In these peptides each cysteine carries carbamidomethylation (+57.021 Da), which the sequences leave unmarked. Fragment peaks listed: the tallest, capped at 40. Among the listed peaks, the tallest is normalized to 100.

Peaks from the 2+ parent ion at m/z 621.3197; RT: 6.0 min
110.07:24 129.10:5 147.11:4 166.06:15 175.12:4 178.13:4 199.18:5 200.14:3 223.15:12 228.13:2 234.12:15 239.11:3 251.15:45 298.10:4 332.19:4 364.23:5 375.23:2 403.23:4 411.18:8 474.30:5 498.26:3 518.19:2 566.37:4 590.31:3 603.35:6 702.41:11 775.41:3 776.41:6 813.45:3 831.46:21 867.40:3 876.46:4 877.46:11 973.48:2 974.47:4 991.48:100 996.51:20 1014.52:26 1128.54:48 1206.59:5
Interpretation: LHCEVEVISR - confident
Elemental formula: C52H88N16O17S
Share of listed intensity explained: 67%
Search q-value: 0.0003
Precursor neutral mass: 1240.625 Da
Residues the ladder does not order: I8-S9
What each peak is:
175.12 y1
375.23 y3
474.30 y4
603.35 y5
702.41 y6
831.46 y7
991.48 y8
1128.54 y9
251.15 b2
411.18 b3
867.40 b7
813.45 y7-H2O
973.48 y8-H2O
974.47 y8-NH3
223.15 a2
298.10 int HC
518.19 int CEVE
110.07 imm(H)

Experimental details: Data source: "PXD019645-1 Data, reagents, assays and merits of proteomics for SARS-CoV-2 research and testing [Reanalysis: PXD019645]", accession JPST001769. Digestion protease: trypsin. The instrument used was Orbitrap Fusion Lumos.